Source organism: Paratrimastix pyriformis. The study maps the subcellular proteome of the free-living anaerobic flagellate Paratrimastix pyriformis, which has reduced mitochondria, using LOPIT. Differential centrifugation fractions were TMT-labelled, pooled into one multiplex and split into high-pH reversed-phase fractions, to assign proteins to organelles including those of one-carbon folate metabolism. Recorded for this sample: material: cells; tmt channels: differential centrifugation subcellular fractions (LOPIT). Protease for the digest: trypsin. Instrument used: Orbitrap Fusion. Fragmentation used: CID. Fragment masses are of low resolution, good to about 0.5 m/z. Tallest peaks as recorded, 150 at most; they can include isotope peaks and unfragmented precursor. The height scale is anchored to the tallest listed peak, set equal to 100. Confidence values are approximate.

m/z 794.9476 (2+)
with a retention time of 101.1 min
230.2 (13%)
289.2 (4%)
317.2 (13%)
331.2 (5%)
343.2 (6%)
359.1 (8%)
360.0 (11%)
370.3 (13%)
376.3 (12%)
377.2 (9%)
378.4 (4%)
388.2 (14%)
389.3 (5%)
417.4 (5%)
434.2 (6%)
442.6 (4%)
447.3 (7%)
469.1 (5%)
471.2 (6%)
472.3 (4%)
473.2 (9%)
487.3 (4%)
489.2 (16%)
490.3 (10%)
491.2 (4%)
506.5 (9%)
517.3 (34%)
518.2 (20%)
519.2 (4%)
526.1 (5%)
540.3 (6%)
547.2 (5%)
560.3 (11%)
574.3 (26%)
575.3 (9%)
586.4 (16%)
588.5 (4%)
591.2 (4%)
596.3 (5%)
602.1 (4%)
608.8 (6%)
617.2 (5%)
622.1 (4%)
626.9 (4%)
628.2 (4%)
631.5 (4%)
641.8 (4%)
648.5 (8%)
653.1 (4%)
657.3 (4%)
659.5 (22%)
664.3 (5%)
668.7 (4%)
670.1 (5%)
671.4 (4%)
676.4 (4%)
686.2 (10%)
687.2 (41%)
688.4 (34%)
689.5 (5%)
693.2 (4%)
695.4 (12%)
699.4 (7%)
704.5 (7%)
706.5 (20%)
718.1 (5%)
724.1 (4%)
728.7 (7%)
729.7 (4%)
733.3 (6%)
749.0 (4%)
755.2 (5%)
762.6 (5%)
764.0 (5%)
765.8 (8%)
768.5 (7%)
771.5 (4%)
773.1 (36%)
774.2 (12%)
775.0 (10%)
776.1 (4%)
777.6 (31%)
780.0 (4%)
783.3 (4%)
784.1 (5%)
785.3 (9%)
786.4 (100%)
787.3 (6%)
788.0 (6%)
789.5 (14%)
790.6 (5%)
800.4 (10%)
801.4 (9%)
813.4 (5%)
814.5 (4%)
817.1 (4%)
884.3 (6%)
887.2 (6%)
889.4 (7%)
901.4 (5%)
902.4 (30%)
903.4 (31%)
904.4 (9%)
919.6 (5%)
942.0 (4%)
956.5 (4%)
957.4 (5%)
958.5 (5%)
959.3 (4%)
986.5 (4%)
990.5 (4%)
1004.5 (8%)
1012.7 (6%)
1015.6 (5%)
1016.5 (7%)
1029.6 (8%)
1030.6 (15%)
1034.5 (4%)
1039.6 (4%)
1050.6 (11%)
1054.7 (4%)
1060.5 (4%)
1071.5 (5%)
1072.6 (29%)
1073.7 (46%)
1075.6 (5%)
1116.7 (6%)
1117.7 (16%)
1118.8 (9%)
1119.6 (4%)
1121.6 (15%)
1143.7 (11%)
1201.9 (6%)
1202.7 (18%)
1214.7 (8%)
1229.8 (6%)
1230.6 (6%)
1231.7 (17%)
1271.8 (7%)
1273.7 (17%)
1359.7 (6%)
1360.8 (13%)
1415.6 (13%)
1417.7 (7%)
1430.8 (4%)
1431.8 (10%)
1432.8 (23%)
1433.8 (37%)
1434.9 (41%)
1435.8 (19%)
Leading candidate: [+229.1629]-SAEGILTQLQSGR
Est. probability: 98%
Modifications: a TMT 6/10/11-plex tag on the N-terminus
Molecular formula: C64[13C]4H118N19[15N]O23
Calculated mass: 1587.8783 Da
Intensity explained: 29%
Backbone bonds with an ion: 9 of 12
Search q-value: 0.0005
Protein: DNA replication licensing factor MCM2 (PAPYR_1114, A0ABQ8UVI4)
Organism: Paratrimastix pyriformis
Stretches of unproven order: Q10-R13
Ion assignments:
ion	m/z
y4	447.3
y5	560.3
y6	688.4
y7	789.5
y8	902.4
y9	1015.6
y10	1072.6
b1	317.2
b2	388.2
b3	517.3
b4	574.3
b5	687.2
b6	800.4
b8	1029.6
y7-H2O	771.5
y10-H2O	1054.7
b2-H2O	370.3
a1	289.2
a3	489.2
parent-H2O^2	786.4
b2 iso1	389.3
b4 iso1	575.3
y6 iso1	689.5
y7 iso1	790.6